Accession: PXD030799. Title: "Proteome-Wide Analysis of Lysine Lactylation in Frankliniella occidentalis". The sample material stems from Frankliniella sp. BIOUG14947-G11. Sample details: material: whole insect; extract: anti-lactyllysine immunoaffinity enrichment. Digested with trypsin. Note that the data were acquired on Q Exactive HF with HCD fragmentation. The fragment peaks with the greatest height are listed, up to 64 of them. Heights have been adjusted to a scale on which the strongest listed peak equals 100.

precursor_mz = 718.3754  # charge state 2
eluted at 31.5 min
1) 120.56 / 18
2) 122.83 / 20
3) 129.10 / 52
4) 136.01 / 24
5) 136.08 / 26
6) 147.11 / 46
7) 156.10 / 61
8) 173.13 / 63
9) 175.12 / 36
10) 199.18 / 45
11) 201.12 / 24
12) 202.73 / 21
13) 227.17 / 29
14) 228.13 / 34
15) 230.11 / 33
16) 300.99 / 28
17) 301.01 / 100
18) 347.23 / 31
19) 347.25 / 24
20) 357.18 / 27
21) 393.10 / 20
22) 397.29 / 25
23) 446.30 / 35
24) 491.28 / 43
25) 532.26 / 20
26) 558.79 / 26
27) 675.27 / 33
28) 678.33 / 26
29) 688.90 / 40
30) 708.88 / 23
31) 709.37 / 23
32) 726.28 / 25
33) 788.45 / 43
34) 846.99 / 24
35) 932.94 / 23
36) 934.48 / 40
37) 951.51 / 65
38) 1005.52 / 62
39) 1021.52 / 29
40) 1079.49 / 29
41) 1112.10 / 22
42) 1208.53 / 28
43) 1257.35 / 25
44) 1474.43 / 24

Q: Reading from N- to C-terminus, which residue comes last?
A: It is lysine (K).

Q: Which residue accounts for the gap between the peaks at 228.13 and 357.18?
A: Difference 129.05, in line with glutamate (E) (residue mass 129.04).

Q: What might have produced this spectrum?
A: LNEQYGDAVVK(+72.02)K
Probability correct: 0.90

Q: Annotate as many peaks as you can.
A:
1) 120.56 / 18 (n/a)
2) 122.83 / 20 (n/a)
3) 129.10 / 52 (y1-H2O)
4) 136.01 / 24 (n/a)
5) 136.08 / 26 (imm(Y))
6) 147.11 / 46 (y1)
7) 156.10 / 61 (n/a)
8) 173.13 / 63 (n/a)
9) 175.12 / 36 (n/a)
10) 199.18 / 45 (n/a)
11) 201.12 / 24 (n/a)
12) 202.73 / 21 (n/a)
13) 227.17 / 29 (n/a)
14) 228.13 / 34 (b2)
15) 230.11 / 33 (n/a)
16) 300.99 / 28 (n/a)
17) 301.01 / 100 (n/a)
18) 347.23 / 31 (y2)
19) 347.25 / 24 (n/a)
20) 357.18 / 27 (b3)
21) 393.10 / 20 (n/a)
22) 397.29 / 25 (n/a)
23) 446.30 / 35 (y3)
24) 491.28 / 43 (n/a)
25) 532.26 / 20 (n/a)
26) 558.79 / 26 (n/a)
27) 675.27 / 33 (n/a)
28) 678.33 / 26 (n/a)
29) 688.90 / 40 (n/a)
30) 708.88 / 23 (n/a)
31) 709.37 / 23 (prec-H2O++)
32) 726.28 / 25 (n/a)
33) 788.45 / 43 (y7)
34) 846.99 / 24 (n/a)
35) 932.94 / 23 (n/a)
36) 934.48 / 40 (y8-NH3)
37) 951.51 / 65 (y8)
38) 1005.52 / 62 (n/a)
39) 1021.52 / 29 (n/a)
40) 1079.49 / 29 (n/a)
41) 1112.10 / 22 (n/a)
42) 1208.53 / 28 (n/a)
43) 1257.35 / 25 (n/a)
44) 1474.43 / 24 (n/a)

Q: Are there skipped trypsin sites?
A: Zero missed sites.

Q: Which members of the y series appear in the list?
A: y1, y2, y3, y7 and y8.